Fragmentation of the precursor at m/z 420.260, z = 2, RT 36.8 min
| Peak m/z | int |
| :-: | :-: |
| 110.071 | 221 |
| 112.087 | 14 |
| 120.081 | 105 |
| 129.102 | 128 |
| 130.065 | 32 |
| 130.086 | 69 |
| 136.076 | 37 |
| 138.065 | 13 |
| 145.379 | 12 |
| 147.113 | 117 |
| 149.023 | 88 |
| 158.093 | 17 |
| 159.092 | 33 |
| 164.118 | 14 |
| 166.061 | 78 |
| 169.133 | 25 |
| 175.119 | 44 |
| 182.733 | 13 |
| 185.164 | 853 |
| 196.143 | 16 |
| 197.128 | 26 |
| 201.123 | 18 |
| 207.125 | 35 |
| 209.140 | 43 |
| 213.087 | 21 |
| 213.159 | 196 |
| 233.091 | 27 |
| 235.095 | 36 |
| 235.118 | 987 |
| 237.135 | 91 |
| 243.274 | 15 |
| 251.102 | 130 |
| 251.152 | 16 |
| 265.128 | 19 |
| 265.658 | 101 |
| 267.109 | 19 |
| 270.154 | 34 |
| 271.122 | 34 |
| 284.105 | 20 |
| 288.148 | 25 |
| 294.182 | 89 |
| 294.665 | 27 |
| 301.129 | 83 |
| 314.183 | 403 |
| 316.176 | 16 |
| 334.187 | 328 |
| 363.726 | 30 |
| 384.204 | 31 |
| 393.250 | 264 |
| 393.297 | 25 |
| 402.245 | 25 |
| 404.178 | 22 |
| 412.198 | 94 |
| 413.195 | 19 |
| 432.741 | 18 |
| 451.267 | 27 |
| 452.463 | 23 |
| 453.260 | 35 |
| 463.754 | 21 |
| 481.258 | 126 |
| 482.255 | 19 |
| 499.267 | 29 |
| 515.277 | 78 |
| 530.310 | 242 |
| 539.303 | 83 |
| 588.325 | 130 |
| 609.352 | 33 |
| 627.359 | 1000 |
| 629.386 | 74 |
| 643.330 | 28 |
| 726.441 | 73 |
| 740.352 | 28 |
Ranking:
- IVPHVFK (very high, 99%)
Modified residues: none; Elemental formula: C42H66N10O8; Explained intensity: 75%; From protein: Ubiquitin carboxyl-terminal hydrolase 11 (USP11, P51784); Species: Homo sapiens; Observed mass: 838.505 Da
Identified fragments:
- 147.113: y(1)
- 294.182: y(2)
- 393.250: y(3)
- 530.310: y(4)
- 265.658: y(4) 2+
- 627.359: y(5)
- 314.183: y(5) 2+
- 213.159: b(2)
- 129.102: y(1)-H2O
- 130.086: y(1)-NH3
- 185.164: a(2)
- 169.133: int(VP-CO)
- 197.128: int(VP)
- 207.125: int(PH-CO)
- 209.140: int(HV-CO)
- 235.118: int(PH)
- 237.135: int(HV)
- 334.187: int(VPH)
- 384.204: int(HVF)
- 481.258: int(PHVF)
- 110.071: immonium H
- 120.081: immonium F

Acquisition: The sample was prepared from Homo sapiens. Ion dissociation was performed by HCD.